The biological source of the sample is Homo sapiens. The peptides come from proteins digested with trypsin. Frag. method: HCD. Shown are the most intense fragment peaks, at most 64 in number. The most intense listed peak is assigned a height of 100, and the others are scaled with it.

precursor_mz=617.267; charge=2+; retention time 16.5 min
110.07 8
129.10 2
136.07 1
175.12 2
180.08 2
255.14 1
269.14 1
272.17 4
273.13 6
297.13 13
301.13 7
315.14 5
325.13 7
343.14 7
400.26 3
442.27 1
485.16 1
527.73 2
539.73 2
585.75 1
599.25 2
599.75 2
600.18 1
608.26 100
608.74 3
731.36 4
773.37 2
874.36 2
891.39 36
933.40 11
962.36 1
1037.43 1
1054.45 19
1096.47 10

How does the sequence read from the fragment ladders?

Given a precursor m/z of 617.267 and a charge of 2+, the neutral mass equals 1232.519 Da.

y ions in order from the C-terminus, measured from water plus a proton (19.018):
y1 175.12: +156.10 = R
y2 272.17: +97.05 = P
y3 400.26: +128.09 = K
y(n) 731.36: +331.10 = a gap, left open
y(n) 891.39: +160.03 = C(+57.02)
y(n) 1054.45: +163.06 = Y
Remainder from the last y ion to MH+: 179.08 = H with the terminal +42.01

b-ion series, N-terminus onward, starting at 1.007 (a proton):
b1 180.08: +179.07 = H with the terminal +42.01
b2 343.14: +163.06 = Y
b(n) 962.36: +619.22 = a gap, left open
Gap from the last b ion to MH+ - H2O: 253.16 = a gap that may be P + R (this step gives no order)

Together the steps give (+42.01)-HYC(+57.02){331.10}KPR, with each open stretch written as its mass.

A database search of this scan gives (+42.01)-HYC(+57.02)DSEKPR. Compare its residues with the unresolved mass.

Gap 331.10 -> DSE (331.102)
Whole peptide: calculated 1232.524 Da, measured 1232.519.

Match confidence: very high
Peak labels: imm(H) (110.07); imm(Y) (136.07); y1 (175.12); b1 (180.08); y2-NH3 (255.14); y2 (272.17); a2 (315.14); b2-H2O (325.13); b2 (343.14); y3 (400.26); b3-H2O (485.16); y8(2+) (527.73); prec-H2O(2+) (608.26); y6 (731.36); y7-NH3 (874.36); y7 (891.39); b7 (962.36); y8-NH3 (1037.43); y8 (1054.45)